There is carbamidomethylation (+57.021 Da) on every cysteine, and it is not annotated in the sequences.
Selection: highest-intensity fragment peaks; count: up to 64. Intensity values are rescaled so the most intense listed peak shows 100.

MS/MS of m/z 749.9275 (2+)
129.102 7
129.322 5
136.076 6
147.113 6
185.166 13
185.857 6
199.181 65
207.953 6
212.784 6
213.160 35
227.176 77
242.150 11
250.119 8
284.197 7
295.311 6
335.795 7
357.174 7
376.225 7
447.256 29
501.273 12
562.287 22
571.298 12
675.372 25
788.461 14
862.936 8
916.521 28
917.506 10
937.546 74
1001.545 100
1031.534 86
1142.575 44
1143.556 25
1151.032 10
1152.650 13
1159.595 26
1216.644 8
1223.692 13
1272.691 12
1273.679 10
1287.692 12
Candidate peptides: {"ILIQN(+0.98)GALIDAQTK": 0.98}
Modifications: deamidation on N5
Explained intensity: 54%
Backbone bonds with an ion: 10 of 13
Protein's organism: Trichoplusia ni
Neutral mass: 1497.840 Da
Labelled peaks: 129.102 is y1-18 | 147.113 is y1 | 199.181 is a2 | 227.176 is b2 | 242.150 is int IQ | 376.225 is y3 | 447.256 is y4 | 562.287 is y5 | 571.298 is y11-18^2 | 675.372 is y6 | 788.461 is y7 | 916.521 is y9 | 1031.534 is y10 | 1142.575 is y11-17 | 1159.595 is y11 | 1272.691 is y12

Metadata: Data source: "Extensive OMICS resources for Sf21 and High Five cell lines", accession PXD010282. Organisms in this study: Spodoptera frugiperda and Trichoplusia ni. Conditions of this sample: strain: High Five; material: cells; extract: tryptic peptides, high pH reversed-phase prefractionated; method: MaxQuant Andromeda peak list, HCD FTMS. Enzymatic digestion was performed using trypsin. Note that fragments of known charge are reported as if singly charged.